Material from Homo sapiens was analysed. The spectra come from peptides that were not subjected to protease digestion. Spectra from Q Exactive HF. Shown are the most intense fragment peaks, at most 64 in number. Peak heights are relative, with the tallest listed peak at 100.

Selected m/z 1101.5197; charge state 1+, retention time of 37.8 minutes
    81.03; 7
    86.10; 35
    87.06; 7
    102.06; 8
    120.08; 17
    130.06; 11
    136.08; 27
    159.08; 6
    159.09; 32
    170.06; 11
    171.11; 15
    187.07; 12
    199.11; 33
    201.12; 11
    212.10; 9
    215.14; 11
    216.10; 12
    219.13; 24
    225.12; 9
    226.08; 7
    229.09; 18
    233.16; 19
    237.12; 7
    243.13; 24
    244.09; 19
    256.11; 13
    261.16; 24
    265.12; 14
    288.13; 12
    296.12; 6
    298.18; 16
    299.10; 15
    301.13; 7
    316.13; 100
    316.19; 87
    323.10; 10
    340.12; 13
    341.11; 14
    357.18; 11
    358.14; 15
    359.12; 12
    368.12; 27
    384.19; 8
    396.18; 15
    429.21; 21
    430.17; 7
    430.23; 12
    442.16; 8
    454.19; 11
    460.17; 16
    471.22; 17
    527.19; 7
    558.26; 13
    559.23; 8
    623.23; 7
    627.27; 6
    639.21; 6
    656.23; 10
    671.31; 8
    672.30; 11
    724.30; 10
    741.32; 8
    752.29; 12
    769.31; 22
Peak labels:
219.13: y2
316.19: y3
430.23: y4
316.13: b2
429.21: b3
558.26: b4
672.30: b5
201.12: y2-H2O
298.18: y3-H2O
769.31: b6-NH3
288.13: a2
340.12: internal ENN-H2O
357.18: internal IEN
358.14: internal ENN
471.22: internal IENN
86.10: imm(L/I)
87.06: imm(N)
102.06: imm(E)
159.09: imm(W)
Interpretation: WEIENNPTV [high]
Modified residues: none | Formula: C49H72N12O17 | Calculated monoisotopic mass: 1100.5138 Da | Precursor error: -1.3 ppm | Cleavages seen: 6 of 8 | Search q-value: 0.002 | Neutral mass: 1100.512 Da | Residues whose order the peaks leave open: W1-E2, T8-V9